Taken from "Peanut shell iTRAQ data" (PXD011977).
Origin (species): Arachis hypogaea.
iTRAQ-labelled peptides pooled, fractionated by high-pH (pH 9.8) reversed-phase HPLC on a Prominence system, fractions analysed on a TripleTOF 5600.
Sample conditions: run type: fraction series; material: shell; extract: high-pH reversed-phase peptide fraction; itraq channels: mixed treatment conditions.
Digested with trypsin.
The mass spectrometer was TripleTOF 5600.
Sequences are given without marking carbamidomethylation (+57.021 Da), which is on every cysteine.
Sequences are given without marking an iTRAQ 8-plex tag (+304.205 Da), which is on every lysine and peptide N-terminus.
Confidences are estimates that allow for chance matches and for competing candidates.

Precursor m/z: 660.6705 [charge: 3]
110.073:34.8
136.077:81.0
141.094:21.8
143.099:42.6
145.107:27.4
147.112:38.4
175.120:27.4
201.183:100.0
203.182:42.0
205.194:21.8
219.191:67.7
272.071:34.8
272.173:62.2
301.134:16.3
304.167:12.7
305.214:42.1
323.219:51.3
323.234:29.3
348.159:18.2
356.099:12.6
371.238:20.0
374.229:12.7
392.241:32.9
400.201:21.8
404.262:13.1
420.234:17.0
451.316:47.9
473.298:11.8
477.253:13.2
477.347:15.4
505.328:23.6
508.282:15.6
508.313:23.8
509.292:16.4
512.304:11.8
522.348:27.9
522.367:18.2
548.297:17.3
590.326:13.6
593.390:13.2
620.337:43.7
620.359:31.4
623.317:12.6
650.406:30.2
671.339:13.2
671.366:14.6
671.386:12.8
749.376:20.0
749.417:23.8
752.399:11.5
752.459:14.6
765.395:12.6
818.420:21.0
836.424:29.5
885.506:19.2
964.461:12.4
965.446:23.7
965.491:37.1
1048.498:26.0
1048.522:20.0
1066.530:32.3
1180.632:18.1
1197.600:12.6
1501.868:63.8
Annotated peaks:
  451.316 y1 +K
  522.348 y2 +A
  593.390 y3 +A
  650.406 y4 +G
  508.282 y7(2+) +TYT
  392.241 b1 +S
  505.328 b2 +I
  620.359 b3 +D
  836.424 b5 +ES
  965.491 b6 +E
  1066.530 b7 +T
  818.420 b5-H2O
  1048.522 b7-H2O
  136.077 imm(Y)
  305.214 whole tag
Top hit: SIDESETYTGAAK
Assignment confidence: firm, 99%
Modified residues: only the fixed ones
Molecular formula: C71[13C]14H138N20[15N]2O31
Bond coverage: 10 of 12
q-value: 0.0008
Observed mass: 1978.990 Da
Order not shown by the fragments: E4-S5, Y8-T9